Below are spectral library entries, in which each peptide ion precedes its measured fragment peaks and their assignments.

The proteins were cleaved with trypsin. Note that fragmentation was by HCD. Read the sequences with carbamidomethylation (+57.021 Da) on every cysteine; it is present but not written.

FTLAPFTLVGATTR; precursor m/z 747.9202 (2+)
143.118; 2
147.113; 3
157.134; 2 [internal LA-CO]
169.097; 2 [internal AP]
169.133; 2
171.113; 2
173.129; 3
175.118; 6 [y1]
176.107; 3
185.129; 2 [internal LA]
185.165; 2
187.144; 2 [internal TL-CO]
199.181; 2
201.123; 8
215.139; 7 [internal TL]
217.133; 7 [internal PF-CO]
221.128; 8 [a2]
226.121; 2
231.113; 23 [b2-H2O]
235.120; 2
245.128; 4 [internal PF]
249.124; 9 [b2]
286.139; 2
286.175; 2 [internal TLA]
302.148; 2
328.167; 2 [internal PFT-H2O]
344.197; 33 [b3-H2O]
346.175; 6 [internal PFT]
362.207; 8 [b3]
371.227; 3 [internal TLVG]
377.217; 2 [y3]
391.234; 4
399.226; 2
426.013; 2
433.243; 3 [b4]
441.255; 2
442.217; 2
459.257; 3 [internal PFTL]
479.208; 2
490.278; 2
505.277; 11 [y5]
523.297; 2
531.803; 6 [y10++]
532.789; 2
587.315; 2 [y6-NH3]
604.342; 11 [y6]
613.308; 2
622.327; 2
695.931; 2
717.425; 9 [y7]
774.428; 3
818.471; 13 [y8]
844.453; 2
884.993; 7
965.542; 6 [y9]
995.511; 2
996.490; 3
1009.531; 2
1018.573; 2
1045.574; 2 [y10-NH3]
1062.594; 100 [y10]
1133.623; 13 [y11]
1134.651; 5
1246.715; 8 [y12]
Probability correct: 99%

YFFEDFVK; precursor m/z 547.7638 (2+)
145.050; 1
147.112; 16 [y1]
157.097; 1
157.134; 2
157.937; 1
162.091; 2
183.112; 1
183.149; 2
201.123; 2
207.094; 2
207.113; 39
219.149; 3 [internal FV-CO]
227.067; 2 [internal ED-H2O]
228.170; 2 [y2-H2O]
229.119; 2
233.164; 2
235.108; 19 [internal DF-CO]
238.123; 3
245.077; 7 [internal ED]
246.181; 16 [y2]
247.143; 2 [internal FV]
249.124; 7 [internal FE-CO]
261.160; 3
263.102; 8 [internal DF]
267.150; 8 [internal FF-CO]
268.728; 1
272.171; 12
277.118; 16 [internal FE]
283.111; 2
283.121; 2
283.144; 100 [a2]
283.175; 2
295.143; 3 [internal FF]
311.140; 13 [b2]
332.097; 1
351.204; 8
362.170; 3 [internal DFV]
374.134; 3 [internal FED-H2O]
392.145; 61 [internal FED]
393.203; 2
393.249; 17 [y3]
405.180; 2
424.188; 2 [internal FFE]
450.273; 6
491.217; 7 [internal EDFV]
508.276; 21 [y4]
511.217; 23
539.214; 24 [internal FFED]
610.287; 4
619.311; 3 [y5-H2O]
637.318; 21 [y5]
638.303; 7
658.284; 3
673.890; 2
678.385; 9
686.284; 3
749.423; 29
749.621; 2
784.387; 78 [y6]
784.529; 3
862.501; 22
931.456; 26 [y7]
991.536; 2
Probability correct: 99%

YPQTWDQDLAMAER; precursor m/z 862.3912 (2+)
147.113; 8
159.091; 9 [immonium W]
175.119; 14 [y1]
187.602; 9
198.123; 14 [internal PQ-CO]
199.106; 10
200.101; 9
206.177; 11
226.118; 48 [internal PQ]
233.129; 22 [a2]
244.209; 10
261.122; 18 [b2]
303.270; 11
327.169; 19 [internal PQT]
365.187; 13
403.916; 14
412.222; 68
506.242; 14 [y4]
577.282; 27 [y5]
690.360; 56 [y6]
780.861; 22 [y13++]
781.359; 25 [y13++ iso1]
805.385; 19 [y7]
933.455; 67 [y8]
934.447; 50
1039.495; 27
1048.472; 75 [y9]
1049.463; 22
1186.581; 50
1234.561; 95 [y10]
1272.651; 18
1285.646; 20
1303.597; 16
1335.607; 100 [y11]
1447.619; 21
1464.652; 19
1465.684; 17
Probability correct: 99%

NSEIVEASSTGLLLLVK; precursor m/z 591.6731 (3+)
142.122; 2
147.112; 10 [y1]
157.133; 6
167.056; 4
169.134; 2
174.087; 3 [a2]
175.072; 2
175.119; 6
184.959; 2
185.129; 3
185.165; 3
187.145; 2
201.123; 4
202.082; 15 [b2]
211.111; 3
215.139; 3
217.082; 4
221.083; 3
227.175; 3
229.119; 3
239.095; 20
246.181; 5 [y2]
254.153; 3
284.196; 3 [internal GLL]
285.009; 34
299.062; 17
313.115; 4 [b3-H2O]
314.099; 3 [b3-NH3]
314.173; 3
331.126; 12 [b3]
344.980; 3
355.070; 100
355.114; 4
373.082; 5
374.564; 3
418.994; 6
444.210; 3 [b4]
543.278; 4 [b5]
582.323; 4
585.438; 13 [y5]
672.321; 4 [b6]
695.362; 4
697.399; 5
698.405; 6
755.541; 18 [y7]
797.477; 4
860.337; 3
943.617; 10 [y9]
1701.269; 5
Probability correct: 99%